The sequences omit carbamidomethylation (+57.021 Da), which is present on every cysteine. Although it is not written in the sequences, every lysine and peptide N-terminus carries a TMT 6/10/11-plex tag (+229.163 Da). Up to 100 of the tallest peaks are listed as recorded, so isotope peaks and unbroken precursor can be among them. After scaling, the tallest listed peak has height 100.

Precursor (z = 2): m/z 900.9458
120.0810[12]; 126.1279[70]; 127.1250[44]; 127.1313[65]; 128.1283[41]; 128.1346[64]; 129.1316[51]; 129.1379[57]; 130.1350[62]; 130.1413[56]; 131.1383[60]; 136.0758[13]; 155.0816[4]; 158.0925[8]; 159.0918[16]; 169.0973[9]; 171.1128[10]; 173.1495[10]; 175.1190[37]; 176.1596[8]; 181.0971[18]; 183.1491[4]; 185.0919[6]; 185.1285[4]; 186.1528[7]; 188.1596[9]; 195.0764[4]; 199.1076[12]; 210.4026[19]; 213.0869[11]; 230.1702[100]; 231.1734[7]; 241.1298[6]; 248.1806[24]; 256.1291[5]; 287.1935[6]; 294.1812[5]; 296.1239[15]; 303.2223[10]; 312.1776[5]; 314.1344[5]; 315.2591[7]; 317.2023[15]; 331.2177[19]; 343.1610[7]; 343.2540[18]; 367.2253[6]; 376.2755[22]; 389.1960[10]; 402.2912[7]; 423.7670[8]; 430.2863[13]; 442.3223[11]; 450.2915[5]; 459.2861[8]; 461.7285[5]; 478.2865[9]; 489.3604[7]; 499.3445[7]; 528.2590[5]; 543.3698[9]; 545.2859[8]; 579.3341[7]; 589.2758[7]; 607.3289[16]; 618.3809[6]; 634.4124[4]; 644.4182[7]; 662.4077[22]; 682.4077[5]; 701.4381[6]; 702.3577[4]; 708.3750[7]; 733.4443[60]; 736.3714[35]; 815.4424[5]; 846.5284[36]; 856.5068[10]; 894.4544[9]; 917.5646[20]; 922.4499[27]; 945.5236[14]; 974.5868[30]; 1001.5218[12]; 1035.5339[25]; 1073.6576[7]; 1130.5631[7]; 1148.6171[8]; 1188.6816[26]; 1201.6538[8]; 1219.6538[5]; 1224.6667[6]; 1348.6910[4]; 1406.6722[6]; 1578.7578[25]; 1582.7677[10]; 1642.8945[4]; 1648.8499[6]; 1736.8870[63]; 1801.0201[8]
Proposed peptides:
  TFEEWLLAEMM(ox)R: 0.50
  TFEEWLLAEM(ox)MR: 0.50
Assignments for the first candidate: 230.1702 [cleaved tag], 126.1279 [reporter ion], 127.1313 [reporter ion], 128.1346 [reporter ion], 130.1350 [reporter ion], 131.1383 [reporter ion], 129.1379 [reporter ion], 130.1413 [reporter ion], 129.1316 [reporter ion], 127.1250 [reporter ion], 128.1283 [reporter ion], 175.1190 [y1], 736.3714 [b4], 922.4499 [b5], 1035.5339 [b6], 331.2177 [b1], 607.3289 [b3], 159.0918 [imm(W)], 120.0810 [imm(F)], 1001.5218 [y8-CH4SO], 389.1960 [y3-CH4SO], 303.2223 [a1], 478.2865 [b2], 894.4544 [a5], 1148.6171 [b7], 1201.6538 [b8-H2O], 158.0925 [y1-NH3], 579.3341 [a3], 1130.5631 [y9-CH4SO], 589.2758 [y9-NH3++], 708.3750 [a4], 231.1734 [cleaved tag iso1], 1406.6722 [y11-CH4SO], 815.4424 [y7-CH4SO], 1219.6538 [b8], 450.2915 [a2], 702.3577 [y6-CH4SO], 1348.6910 [b9]

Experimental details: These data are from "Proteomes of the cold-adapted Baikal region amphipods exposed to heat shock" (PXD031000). Proteins were digested with trypsin. The experiment used Q Exactive as its mass spectrometer. Peaks come from MaxQuant's processed lists, in which most multiply charged fragments are given as 1+.